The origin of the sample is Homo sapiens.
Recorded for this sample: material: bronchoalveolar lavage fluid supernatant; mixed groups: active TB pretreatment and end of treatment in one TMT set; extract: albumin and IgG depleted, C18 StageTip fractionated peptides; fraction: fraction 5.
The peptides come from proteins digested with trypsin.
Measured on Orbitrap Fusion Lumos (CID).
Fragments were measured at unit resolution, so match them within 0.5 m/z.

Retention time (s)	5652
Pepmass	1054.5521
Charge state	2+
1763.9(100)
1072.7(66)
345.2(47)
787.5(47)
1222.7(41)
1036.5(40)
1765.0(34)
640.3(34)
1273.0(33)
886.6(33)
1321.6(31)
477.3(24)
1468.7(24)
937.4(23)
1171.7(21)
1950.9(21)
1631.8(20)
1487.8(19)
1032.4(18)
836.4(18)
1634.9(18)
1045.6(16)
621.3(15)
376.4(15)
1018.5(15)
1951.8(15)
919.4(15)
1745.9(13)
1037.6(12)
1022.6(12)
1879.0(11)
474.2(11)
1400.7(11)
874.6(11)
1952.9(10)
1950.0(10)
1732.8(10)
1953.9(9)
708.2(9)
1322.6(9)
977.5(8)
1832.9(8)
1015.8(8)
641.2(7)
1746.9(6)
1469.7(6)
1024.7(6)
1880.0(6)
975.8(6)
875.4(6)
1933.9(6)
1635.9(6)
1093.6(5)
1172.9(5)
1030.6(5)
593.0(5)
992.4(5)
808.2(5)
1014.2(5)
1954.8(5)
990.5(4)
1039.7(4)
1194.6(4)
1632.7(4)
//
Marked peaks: 1763.9 -> y13 | 1072.7 -> y7 | 345.2 -> b1 | 787.5 -> y4 | 1222.7 -> b9 | 1036.5 -> b7 | 1765.0 -> y13 isotope | 640.3 -> y3 | 886.6 -> y5 | 1321.6 -> b10 | 477.3 -> y2 | 1468.7 -> b11 | 937.4 -> b6 | 1171.7 -> y8 | 1631.8 -> b12 | 1487.8 -> y11 | 836.4 -> b5 | 1634.9 -> y12 | 1045.6 -> precursor-H2O^2+ | 621.3 -> b3 | 376.4 -> y1 | 1018.5 -> b7-H2O | 919.4 -> b6-H2O | 1745.9 -> y13-H2O | 1037.6 -> b7 isotope | 474.2 -> b2 | 1400.7 -> y10 | 1732.8 -> b13 | 708.2 -> b4 | 1322.6 -> b10 isotope | 1015.8 -> y6 | 641.2 -> y3 isotope | 1635.9 -> y12 isotope | 1093.6 -> b8 | 1172.9 -> y8 isotope | 1194.6 -> a9 | 1632.7 -> b12 isotope
ID: [TMT6plex]-N[Deamidated]EFSQTVGEVFYTK[TMT6plex] 99%
Chemical formula: C91[13C]8H148N18[15N]2O30; Error: +0.8 ppm; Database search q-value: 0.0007; Protein's organism: Homo sapiens; Observed mass: 2107.090 Da